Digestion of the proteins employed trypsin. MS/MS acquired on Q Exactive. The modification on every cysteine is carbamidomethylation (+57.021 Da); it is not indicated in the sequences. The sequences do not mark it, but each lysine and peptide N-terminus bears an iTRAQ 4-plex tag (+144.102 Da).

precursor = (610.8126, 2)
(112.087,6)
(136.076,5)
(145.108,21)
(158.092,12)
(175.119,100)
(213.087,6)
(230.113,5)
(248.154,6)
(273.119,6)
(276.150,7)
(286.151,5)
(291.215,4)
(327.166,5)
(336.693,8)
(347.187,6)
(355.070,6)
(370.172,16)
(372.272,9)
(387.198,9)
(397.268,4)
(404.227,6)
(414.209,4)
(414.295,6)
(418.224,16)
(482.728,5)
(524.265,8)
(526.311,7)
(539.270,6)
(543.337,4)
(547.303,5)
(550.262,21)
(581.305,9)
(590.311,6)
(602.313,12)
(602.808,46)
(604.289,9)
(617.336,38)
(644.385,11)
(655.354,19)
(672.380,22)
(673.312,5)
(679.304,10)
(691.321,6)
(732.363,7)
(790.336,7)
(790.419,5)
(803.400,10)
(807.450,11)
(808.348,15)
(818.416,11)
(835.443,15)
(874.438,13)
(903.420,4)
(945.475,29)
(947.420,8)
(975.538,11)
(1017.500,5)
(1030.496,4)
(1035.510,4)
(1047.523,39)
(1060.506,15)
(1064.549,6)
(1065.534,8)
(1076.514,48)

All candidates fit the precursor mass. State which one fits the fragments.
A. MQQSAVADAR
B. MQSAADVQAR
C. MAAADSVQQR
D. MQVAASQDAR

Chosen: C (MAAADSVQQR). b and y ions matched: 3 for A, 3 for B, 11 for C and 3 for D.

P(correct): 0.99
Peak annotations: 112.087 (imm. R-NH3); 145.108 (tag ion); 158.092 (y1-NH3); 175.119 (y1); 248.154 (a1); 276.150 (b1); 286.151 (y2-NH3); 347.187 (b2); 414.209 (y3-NH3); 418.224 (b3); 604.289 (b5); 617.336 (y5); 673.312 (b6-H2O); 691.321 (b6); 732.363 (y6); 803.400 (y7); 874.438 (y8); 945.475 (y9)